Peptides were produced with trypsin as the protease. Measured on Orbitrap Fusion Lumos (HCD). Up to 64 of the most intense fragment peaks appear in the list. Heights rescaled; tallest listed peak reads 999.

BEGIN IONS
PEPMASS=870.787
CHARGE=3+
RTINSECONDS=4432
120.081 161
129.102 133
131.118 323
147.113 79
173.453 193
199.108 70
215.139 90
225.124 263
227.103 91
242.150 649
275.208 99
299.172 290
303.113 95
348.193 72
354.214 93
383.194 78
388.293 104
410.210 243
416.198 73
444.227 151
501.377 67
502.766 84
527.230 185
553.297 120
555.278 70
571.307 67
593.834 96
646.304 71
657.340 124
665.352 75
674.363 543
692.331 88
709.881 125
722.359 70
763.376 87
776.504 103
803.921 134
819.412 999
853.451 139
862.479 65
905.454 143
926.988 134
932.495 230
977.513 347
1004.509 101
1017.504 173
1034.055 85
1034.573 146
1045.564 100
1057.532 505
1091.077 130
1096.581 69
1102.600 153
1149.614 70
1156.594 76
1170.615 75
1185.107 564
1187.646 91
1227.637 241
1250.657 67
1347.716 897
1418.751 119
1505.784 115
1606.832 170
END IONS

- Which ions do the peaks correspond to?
  - y1 +K, 147.113
- y2 +K, 275.208
- y3 +L, 388.293
- y4 +L, 501.377
- y7 +GFA, 776.504
- y10 +DEE, 1149.614
- y11 +T, 1250.657
- y12 +P, 1347.716
- y12^2, 674.363
- y13 +A, 1418.751
- y13^2, 709.881
- y14 +S, 1505.784
- y15 +T, 1606.832
- y15^2, 803.921
- y16^2 +V, 853.451
- y17^2 +F, 926.988
- y18^2 +T, 977.513
- y19^2 +I, 1034.055
- y20^2 +N, 1091.077
- y21^2 +M, 1156.594
- y22^2 +G, 1185.107
- b2 +LQ, 242.150
- b3 +G, 299.172
- b6 +MNI, 657.340
- b8 +TF, 905.454
- y1-H2O, 129.102
- y12-H2O^2, 665.352
- b2-NH3, 225.124
- b5-NH3, 527.230
- int PT, 199.108
- int IT, 215.139
- int GMN, 303.113
- int TFV, 348.193
- int GMNI, 416.198
- F immonium, 120.081

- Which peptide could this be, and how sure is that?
  LQGMNITFVTSAPTDEEGFALLKK, confident, 99%

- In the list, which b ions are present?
  b2, b3, b6 and b8.

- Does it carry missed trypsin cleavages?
  Total missed: 1 (after K23).

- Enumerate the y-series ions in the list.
  y1, y2, y3, y4, y7, y10, y11, y12, y13, y14, y15, y16, y17, y18, y19, y20, y21 and y22.

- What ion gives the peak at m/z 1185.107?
  The signal at m/z 1185.107 is annotated y22^2: the last 22 residues (GMNITFVTSAPTDEEGFALLKK), charge 2+.